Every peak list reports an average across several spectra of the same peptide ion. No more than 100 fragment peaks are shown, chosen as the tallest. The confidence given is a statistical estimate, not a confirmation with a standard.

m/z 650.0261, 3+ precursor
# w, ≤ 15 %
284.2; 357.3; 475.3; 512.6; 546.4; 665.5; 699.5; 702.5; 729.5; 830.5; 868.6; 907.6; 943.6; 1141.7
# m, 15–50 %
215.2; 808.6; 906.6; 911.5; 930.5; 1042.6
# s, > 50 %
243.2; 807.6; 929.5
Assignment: VGGKLEDTELVYGIIVDK
Est. probability: 60%
Assigned peaks: [(807.6, "y7"), (906.6, "y8"), (699.5, "b7"), (929.5, "b9"), (1042.6, "b10"), (1141.7, "b11"), (911.5, "b9-H2O"), (808.6, "y7 M+1"), (907.6, "y8 M+1"), (930.5, "b9 M+1")]

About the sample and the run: This sample is of Zea mays origin. Fragmentation was carried out by HCD. Fragment masses are of low resolution, good to about 0.5 m/z.